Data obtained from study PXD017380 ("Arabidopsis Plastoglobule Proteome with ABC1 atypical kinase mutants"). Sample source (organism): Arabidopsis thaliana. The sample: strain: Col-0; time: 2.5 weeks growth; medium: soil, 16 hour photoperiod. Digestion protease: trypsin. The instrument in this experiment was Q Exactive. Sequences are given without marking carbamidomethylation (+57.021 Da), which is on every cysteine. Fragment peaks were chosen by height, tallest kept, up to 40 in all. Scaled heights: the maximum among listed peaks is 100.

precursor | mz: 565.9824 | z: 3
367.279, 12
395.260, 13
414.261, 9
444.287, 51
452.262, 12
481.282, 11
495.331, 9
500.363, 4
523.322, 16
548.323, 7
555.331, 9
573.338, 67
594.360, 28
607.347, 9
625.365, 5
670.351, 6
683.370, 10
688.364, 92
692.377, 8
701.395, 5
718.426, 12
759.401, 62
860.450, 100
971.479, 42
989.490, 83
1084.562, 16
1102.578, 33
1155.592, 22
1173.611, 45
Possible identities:
  AAGLPLAIETADEGLVR (prob. 99%)
Calculated mass: 1694.9203 Da
Mass error: +3.0 ppm
Intensity explained: 88%
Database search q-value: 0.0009
Observed mass: 1694.925 Da
Order not shown by the fragments: A1-L4, P5-L6, G14-R17
Identified fragments: y4 444.29 | a6 495.33 | b6 523.32 | y5-H2O 555.33 | y5 573.34 | b7 594.36 | y6-H2O 670.35 | y13-H2O(2+) 683.37 | y6 688.36 | y13(2+) 692.38 | y7 759.40 | y8 860.45 | y9-H2O 971.48 | y9 989.49 | y10-H2O 1084.56 | y10 1102.58 | y11-H2O 1155.59 | y11 1173.61